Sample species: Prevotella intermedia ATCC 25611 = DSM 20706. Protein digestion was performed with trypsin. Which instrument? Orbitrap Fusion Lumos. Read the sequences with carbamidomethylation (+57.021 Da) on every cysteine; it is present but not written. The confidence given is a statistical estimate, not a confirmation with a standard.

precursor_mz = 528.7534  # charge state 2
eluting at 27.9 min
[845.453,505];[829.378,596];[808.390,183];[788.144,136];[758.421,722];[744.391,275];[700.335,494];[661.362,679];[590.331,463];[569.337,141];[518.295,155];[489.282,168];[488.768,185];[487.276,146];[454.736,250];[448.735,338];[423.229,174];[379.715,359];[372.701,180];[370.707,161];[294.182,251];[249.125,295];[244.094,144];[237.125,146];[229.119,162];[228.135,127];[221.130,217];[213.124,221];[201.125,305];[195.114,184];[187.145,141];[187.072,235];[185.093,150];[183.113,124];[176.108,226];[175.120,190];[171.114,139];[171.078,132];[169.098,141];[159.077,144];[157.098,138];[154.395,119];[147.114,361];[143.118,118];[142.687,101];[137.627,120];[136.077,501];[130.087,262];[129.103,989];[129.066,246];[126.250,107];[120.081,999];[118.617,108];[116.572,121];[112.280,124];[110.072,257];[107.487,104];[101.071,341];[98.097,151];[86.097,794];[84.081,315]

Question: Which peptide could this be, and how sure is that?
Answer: GAVEYNEFK
Confidence in the match: very strong
Runners-up: n/a

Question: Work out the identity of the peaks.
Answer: 147.114 y1; 294.182 y2; 423.229 y3; 700.335 y5; 829.378 y6; 129.066 b2; 228.135 b3; 129.103 y1-18; 130.087 y1-17; 101.071 a2; 84.081 K-17 immonium; 120.081 F immonium; 136.077 Y immonium

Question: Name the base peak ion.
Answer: Identity of m/z 120.081: F immonium - the immonium ion of phenylalanine.